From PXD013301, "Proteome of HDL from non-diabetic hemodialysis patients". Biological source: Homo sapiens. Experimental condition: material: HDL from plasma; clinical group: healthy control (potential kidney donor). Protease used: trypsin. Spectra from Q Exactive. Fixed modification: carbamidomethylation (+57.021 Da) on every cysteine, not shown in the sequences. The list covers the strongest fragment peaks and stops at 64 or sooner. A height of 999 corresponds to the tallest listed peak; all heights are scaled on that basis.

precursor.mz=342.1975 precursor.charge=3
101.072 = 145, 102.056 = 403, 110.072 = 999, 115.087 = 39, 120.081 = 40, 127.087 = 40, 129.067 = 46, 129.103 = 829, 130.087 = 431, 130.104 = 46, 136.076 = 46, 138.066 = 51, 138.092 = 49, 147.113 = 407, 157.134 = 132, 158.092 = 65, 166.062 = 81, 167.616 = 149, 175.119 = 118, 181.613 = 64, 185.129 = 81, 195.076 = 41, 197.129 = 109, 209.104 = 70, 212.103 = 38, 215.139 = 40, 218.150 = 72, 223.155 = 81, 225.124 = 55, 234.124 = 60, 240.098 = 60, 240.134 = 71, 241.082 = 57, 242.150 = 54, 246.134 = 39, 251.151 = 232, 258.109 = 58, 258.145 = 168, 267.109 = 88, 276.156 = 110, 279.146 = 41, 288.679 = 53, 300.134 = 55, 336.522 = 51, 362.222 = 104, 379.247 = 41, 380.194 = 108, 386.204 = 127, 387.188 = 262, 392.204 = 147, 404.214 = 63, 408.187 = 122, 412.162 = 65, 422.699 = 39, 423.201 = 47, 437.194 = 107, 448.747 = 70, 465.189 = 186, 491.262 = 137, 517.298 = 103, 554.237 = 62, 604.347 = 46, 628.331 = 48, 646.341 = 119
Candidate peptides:
  KLHELQEK, very high, 99%
Modifications: none | Formula: C45H77N13O14 | Precursor error: -0.6 ppm | Explained intensity: 71% | Species: Homo sapiens | Precursor neutral mass: 1023.571 Da | Specificity: one end was not made by the enzyme | Stretches of unproven order: none
Fragment annotation:
101.072 = 145 <immonium Q>, 102.056 = 403 <immonium E>, 110.072 = 999 <immonium H>, 115.087 = 39 <unassigned>, 120.081 = 40 <unassigned>, 127.087 = 40 <unassigned>, 129.067 = 46 <unassigned>, 129.103 = 829 <y1-H2O>, 130.087 = 431 <y1-NH3>, 130.104 = 46 <y1-H2O isotope>, 136.076 = 46 <unassigned>, 138.066 = 51 <unassigned>, 138.092 = 49 <unassigned>, 147.113 = 407 <y1>, 157.134 = 132 <unassigned>, 158.092 = 65 <unassigned>, 166.062 = 81 <unassigned>, 167.616 = 149 <unassigned>, 175.119 = 118 <unassigned>, 181.613 = 64 <b3-NH3++>, 185.129 = 81 <unassigned>, 195.076 = 41 <unassigned>, 197.129 = 109 <unassigned>, 209.104 = 70 <unassigned>, 212.103 = 38 <unassigned>, 215.139 = 40 <unassigned>, 218.150 = 72 <unassigned>, 223.155 = 81 <int(LH-CO)>, 225.124 = 55 <unassigned>, 234.124 = 60 <unassigned>, 240.098 = 60 <int(QE-H2O)>, 240.134 = 71 <unassigned>, 241.082 = 57 <unassigned>, 242.150 = 54 <int(LQ)>, 246.134 = 39 <b4-NH3++>, 251.151 = 232 <int(LH)>, 258.109 = 58 <int(QE)>, 258.145 = 168 <y2-H2O>, 267.109 = 88 <int(HE)>, 276.156 = 110 <y2>, 279.146 = 41 <unassigned>, 288.679 = 53 <unassigned>, 300.134 = 55 <unassigned>, 336.522 = 51 <prec-NH3+++>, 362.222 = 104 <b3-NH3>, 379.247 = 41 <b3>, 380.194 = 108 <int(LHE)>, 386.204 = 127 <y3-H2O>, 387.188 = 262 <y3-NH3>, 392.204 = 147 <y6++>, 404.214 = 63 <y3>, 408.187 = 122 <unassigned>, 412.162 = 65 <unassigned>, 422.699 = 39 <unassigned>, 423.201 = 47 <unassigned>, 437.194 = 107 <unassigned>, 448.747 = 70 <y7++>, 465.189 = 186 <unassigned>, 491.262 = 137 <b4-NH3>, 517.298 = 103 <y4>, 554.237 = 62 <unassigned>, 604.347 = 46 <b5-NH3>, 628.331 = 48 <y5-H2O>, 646.341 = 119 <y5>